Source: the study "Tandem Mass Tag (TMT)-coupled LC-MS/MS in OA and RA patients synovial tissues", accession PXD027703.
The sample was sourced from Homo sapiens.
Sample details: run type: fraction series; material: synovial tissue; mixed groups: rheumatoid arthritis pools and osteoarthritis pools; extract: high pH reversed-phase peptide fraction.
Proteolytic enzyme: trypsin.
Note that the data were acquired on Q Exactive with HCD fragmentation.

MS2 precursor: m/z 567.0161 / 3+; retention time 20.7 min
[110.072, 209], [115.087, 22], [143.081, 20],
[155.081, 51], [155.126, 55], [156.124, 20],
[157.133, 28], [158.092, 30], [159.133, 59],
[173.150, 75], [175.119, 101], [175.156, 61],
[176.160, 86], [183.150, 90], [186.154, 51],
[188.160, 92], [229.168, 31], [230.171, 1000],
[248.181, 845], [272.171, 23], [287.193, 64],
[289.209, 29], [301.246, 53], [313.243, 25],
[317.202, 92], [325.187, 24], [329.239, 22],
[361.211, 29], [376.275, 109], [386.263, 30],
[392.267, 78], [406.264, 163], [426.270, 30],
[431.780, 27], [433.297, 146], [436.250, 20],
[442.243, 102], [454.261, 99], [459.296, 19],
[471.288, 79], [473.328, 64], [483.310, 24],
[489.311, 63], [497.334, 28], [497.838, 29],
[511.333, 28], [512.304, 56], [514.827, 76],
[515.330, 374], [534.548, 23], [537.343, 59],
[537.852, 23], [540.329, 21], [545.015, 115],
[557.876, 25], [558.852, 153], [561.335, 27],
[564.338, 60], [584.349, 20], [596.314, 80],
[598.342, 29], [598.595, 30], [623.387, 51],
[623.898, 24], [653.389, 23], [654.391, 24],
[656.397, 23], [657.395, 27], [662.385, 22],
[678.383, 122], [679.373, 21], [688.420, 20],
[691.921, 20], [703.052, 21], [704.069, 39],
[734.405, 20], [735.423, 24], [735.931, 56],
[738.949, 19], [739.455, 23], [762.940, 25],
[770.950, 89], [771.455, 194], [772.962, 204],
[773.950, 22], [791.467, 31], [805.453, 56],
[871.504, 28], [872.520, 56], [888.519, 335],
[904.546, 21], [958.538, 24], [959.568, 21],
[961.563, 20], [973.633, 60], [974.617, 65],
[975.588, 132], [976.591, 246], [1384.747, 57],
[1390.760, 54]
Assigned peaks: 376.275 y1, 433.297 y2, 564.338 y3, 678.383 y4, 791.467 y5, 888.519 y6, 623.387 y7^2+, 691.921 y8^2+, 317.202 b1, 454.261 b2, 406.264 b3^2+, 511.333 b5^2+, 662.385 b8^2+, 436.250 b2-18, 289.209 a1, 426.270 a2, 561.335 precursor-17^3+, 325.187 internal PLN, 110.072 imm(H), 230.171 intact tag
Candidate: [TMT6plex]-SHK[TMT6plex]PLNMGK[TMT6plex]
How sure: confident
PTMs: a TMT 6/10/11-plex tag on the N-terminus, a TMT 6/10/11-plex tag on K3 and a TMT 6/10/11-plex tag on K9 | Precursor mass error: +2.7 ppm | Explained intensity: 33%